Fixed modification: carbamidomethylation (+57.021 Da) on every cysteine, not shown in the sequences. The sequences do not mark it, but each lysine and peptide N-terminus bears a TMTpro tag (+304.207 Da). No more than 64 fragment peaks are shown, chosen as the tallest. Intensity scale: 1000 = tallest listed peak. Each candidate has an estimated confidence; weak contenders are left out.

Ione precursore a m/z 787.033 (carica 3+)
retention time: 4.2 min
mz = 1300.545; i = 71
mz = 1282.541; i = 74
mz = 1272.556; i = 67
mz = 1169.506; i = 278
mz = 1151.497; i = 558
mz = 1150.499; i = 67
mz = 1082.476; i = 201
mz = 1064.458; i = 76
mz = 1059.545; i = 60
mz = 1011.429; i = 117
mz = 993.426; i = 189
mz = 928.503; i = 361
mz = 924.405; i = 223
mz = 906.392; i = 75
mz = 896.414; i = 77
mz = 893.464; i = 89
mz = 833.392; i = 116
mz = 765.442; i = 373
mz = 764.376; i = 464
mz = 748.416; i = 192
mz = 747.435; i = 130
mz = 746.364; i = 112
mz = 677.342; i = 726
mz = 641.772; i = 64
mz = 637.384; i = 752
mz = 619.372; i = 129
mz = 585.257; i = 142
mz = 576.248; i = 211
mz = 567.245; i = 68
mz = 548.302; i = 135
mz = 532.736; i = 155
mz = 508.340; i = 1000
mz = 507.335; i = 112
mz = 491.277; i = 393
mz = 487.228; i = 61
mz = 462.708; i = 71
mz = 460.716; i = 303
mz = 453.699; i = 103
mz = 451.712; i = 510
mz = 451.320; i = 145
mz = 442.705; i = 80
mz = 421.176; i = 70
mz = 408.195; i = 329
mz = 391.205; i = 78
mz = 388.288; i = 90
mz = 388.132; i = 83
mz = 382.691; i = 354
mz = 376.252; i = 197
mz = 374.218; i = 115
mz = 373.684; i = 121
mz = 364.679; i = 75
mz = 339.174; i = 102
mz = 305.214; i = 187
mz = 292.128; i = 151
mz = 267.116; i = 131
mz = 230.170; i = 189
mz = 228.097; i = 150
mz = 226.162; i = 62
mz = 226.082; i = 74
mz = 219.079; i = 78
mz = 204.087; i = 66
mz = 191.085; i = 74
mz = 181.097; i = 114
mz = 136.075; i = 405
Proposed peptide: ADGESCSASMMYQEGK
Match probability: 99%
Close rivals: none in contention
Chemical formula: C84[13C]14H157N21[15N]4O35S3 | Backbone bonds with an ion: 15 of 15 | From protein: Antithrombin-III (SERPINC1, P01008) | Protein positions: 274-289 | Measured neutral mass: 2358.077 Da | Order not shown by the fragments: none
Marked peaks: y2 = 508.340; y3 = 637.384; b4 = 677.342; b9-H2O = 1151.497; b5 = 764.376; imm(Y) = 136.075; b2 = 491.277; y4 = 765.442; y5 = 928.503; b9 = 1169.506; b6 = 924.405; b8 = 1082.476; b1 = 376.252; y4-NH3 = 748.416; b7-H2O = 993.426; cleaved tag = 305.214; internal YQ = 292.128; y1 = 451.320; b3 = 548.302; y4-H2O = 747.435; y3-H2O = 619.372; b7 = 1011.429; y4-H2O++ = 374.218; b5-H2O = 746.364; internal SM = 219.079; a6 = 896.414; b8-H2O = 1064.458; y13++ = 906.392; internal SM-CO = 191.085; b10-H2O = 1282.541; b10 = 1300.545; a10 = 1272.556; y1++ = 226.162; y6 = 1059.545

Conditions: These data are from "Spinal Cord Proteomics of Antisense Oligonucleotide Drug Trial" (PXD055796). Sampled organism(s): Homo sapiens. Recorded for this sample: run type: fraction series; material: spinal cord tissue; extract: high-pH reversed-phase peptide fraction; fraction: 55. The digestion used trypsin. Instrument: Orbitrap Astral, HCD.